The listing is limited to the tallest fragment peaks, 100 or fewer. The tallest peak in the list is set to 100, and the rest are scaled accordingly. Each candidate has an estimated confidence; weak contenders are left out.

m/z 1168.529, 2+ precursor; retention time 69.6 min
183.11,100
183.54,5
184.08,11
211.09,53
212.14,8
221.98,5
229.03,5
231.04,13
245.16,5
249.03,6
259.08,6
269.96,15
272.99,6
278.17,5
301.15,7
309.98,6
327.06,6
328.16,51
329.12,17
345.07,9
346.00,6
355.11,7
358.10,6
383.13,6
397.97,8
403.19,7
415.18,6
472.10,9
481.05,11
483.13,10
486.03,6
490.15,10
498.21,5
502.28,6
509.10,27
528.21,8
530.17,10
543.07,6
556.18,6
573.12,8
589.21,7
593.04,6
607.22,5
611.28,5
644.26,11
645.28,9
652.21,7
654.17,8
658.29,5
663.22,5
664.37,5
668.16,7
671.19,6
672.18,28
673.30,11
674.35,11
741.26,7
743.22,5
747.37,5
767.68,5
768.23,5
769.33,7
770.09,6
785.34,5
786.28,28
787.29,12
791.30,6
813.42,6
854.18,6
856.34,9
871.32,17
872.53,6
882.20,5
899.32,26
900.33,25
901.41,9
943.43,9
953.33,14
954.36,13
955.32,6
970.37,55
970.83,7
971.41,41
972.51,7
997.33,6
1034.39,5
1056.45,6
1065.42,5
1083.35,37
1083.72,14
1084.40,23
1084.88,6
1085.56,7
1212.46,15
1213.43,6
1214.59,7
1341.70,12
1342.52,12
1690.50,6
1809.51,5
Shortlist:
1. GGEGAHYNLAIEESC(+57.02)TFGDPIV [99%]
Molecular formula: C101H150N26O36S | Matched intensity: 36% | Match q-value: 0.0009 | Measured neutral mass: 2335.043 Da | Residues the ladder does not order: G1-G4, A5-H6, E13-D19, I21-V22
Peaks accounted for: 970.37: b(10), 328.16: y(3), 1083.35: b(11), 672.18: b(7), 786.28: b(8), 509.10: b(6), 899.32: b(9), 871.32: a(9), 1212.46: b(12), 953.33: b(10)-NH3, 231.04: y(2), 787.29: b(8) M+1, 644.26: a(7), 481.05: a(6), 673.30: b(7) M+1, 483.13: y(5)-NH3, 654.17: b(7)-H2O, 301.15: b(4), 769.33: b(8)-NH3, 272.99: a(4), 1213.43: b(12) M+1, 768.23: b(8)-H2O, 882.20: b(9)-NH3, 1065.42: b(11)-H2O

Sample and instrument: The enzyme used for digestion was trypsin. Fragmentation: HCD. Fragment tolerance: 0.5 m/z.